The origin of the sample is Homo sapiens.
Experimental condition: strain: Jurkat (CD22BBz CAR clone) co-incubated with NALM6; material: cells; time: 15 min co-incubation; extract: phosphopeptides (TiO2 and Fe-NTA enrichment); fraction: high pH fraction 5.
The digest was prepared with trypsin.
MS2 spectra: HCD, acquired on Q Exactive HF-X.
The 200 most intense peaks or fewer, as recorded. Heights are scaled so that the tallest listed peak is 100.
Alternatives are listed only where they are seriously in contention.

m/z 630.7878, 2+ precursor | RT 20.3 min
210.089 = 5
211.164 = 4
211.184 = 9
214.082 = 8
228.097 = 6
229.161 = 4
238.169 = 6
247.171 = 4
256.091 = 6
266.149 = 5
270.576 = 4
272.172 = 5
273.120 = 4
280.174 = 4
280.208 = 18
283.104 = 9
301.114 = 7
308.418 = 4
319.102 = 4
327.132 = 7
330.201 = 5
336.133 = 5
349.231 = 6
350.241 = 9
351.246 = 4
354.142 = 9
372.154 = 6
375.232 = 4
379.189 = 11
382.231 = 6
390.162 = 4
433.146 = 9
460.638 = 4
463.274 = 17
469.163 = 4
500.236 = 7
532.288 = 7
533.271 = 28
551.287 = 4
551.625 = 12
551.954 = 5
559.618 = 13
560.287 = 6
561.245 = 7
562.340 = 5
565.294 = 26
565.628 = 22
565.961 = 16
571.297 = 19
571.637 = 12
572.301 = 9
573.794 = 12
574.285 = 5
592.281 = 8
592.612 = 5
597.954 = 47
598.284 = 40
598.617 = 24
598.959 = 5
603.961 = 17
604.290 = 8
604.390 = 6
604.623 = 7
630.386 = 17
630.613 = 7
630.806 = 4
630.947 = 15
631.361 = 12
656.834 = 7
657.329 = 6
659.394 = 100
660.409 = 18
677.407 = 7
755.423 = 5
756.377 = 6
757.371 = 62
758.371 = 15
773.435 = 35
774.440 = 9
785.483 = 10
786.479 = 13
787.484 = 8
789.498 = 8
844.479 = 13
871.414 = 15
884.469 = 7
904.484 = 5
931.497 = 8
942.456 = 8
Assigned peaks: 280.208 (y2 +VR[+6.0201]) | 561.245 (y4 +NS[+79.9663]) | 757.371 (y6 +PV) | 379.189 (y6²⁺) | 871.414 (y7 +N) | 942.456 (y8 +A) | 390.162 (b5) | 349.231 (y3-H3PO4) | 463.274 (y4-H3PO4) | 562.340 (y5-H3PO4) | 659.394 (y6-H3PO4) | 330.201 (y6-H3PO4²⁺) | 773.435 (y7-H3PO4) | 844.479 (y8-H3PO4) | 931.497 (y9-H3PO4) | 214.082 (b3-H2O) | 301.114 (b4-H2O) | 372.154 (b5-H2O) | 273.120 (SAN internal) | 758.371 (y6 M+1) | 774.440 (y7-H3PO4 M+1)
Sequences that fit:
1) GSSSANPVNS[+79.9663]VR[+6.0201] (0.99)
Modifications: phosphorylation on S10 and a heavy SILAC label on R12; Intensity explained: 35%; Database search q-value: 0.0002; Protein: Kinesin-like protein KIF2C (KIF2C, Q99661); Location: 178-189; Taxon: Homo sapiens; Precursor neutral mass: 1259.561 Da